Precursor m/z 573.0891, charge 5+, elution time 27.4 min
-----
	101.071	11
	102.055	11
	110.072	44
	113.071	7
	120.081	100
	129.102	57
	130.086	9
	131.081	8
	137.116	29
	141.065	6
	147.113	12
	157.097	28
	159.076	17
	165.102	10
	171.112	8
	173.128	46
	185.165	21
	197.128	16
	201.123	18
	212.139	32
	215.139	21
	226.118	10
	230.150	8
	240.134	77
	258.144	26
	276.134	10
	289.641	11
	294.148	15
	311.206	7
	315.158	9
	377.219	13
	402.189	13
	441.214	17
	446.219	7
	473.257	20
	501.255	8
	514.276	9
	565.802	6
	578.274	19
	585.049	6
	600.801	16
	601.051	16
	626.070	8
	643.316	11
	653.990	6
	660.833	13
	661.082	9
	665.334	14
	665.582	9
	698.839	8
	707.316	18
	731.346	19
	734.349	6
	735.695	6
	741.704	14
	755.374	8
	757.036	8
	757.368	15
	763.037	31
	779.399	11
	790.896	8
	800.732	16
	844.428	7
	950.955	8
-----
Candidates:
- VGTVIGSNKLEQMPSKED(+57.02)AIEHFM(+15.99)K - unlikely, 10%
- VGTVIGSNKLEQMPSKE(+57.02)DAIEHFM(+15.99)K - unlikely, 10%
- VGTVIGSNKLE(+57.02)QMPSKEDAIEHFM(+15.99)K - unlikely, 10%
- something else - likely, 70%
Positional isomers that this scan does not fully resolve.
Observed mass: 2860.409 Da
Annotated peaks for the leading candidate: 101.071 -> immonium Q, 102.055 -> immonium E, 110.072 -> immonium H, 120.081 -> immonium F, 129.102 -> a2, 130.086 -> y1-17, 131.081 -> internal-GT-28, 141.065 -> internal-GT-18, 147.113 -> y1, 157.097 -> b2, 159.076 -> internal-GT, 171.112 -> internal-IG, 173.128 -> internal-TV-28, 201.123 -> internal-TV, 230.150 -> a3, 240.134 -> b3-18, 258.144 -> b3, 289.641 -> y4^2, 294.148 -> y2, 377.219 -> y3-64, 402.189 -> y6-17^2, 441.214 -> y3, 446.219 -> y7^2, 514.276 -> y4-64, 578.274 -> y4, 643.316 -> y5-64, 707.316 -> y5

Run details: Origin (species): Homo sapiens. Recorded for this sample: strain: HEK293T; material: nuclear extract pull-down; extract: mononucleosome pull-down, in-gel digest; bait: H2AK119ub1 mononucleosome and unmodified H2A mononucleosome mixed. Cleavage enzyme: trypsin. How were the spectra acquired? On Q Exactive, using HCD.